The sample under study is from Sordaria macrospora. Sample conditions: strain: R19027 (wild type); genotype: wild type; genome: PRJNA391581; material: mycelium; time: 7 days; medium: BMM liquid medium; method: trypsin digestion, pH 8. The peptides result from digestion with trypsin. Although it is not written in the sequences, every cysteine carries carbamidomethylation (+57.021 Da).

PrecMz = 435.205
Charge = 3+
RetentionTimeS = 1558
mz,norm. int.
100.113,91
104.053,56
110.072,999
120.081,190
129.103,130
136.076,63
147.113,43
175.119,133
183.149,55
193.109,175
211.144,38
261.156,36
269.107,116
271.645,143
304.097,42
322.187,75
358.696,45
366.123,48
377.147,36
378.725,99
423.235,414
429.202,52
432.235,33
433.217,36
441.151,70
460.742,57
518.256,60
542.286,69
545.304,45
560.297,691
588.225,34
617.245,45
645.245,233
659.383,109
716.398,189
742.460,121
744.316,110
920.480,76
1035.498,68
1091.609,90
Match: HMDGFGVHTFR (prob. 99%)
Modified residues: none
Formula: C58H82N18O15S
Explained intensity: 74%
Cleavages seen: 9 of 10
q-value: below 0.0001
From protein: Catalase (SMACR_06468, A0A8S8ZN54)
Protein positions: 242-252
Organism: Sordaria macrospora
Residues the ladder does not order: H1-M2
What each peak is:
110.072	imm(H)
560.297	y4
423.235	y3
645.245	b6
120.081	imm(F)
271.645	y4-H2O++
175.119	y1
269.107	b2
744.316	b7
920.480	y8
322.187	y2
441.151	b4
542.286	y4-H2O
1035.498	y9
518.256	y9++
460.742	y8++
104.053	imm(M)
429.202	precursor-H2O+++
366.123	b3-H2O
358.696	y6++
304.097	int. MDG
377.147	int. DGFG
588.225	b5
432.235	y7++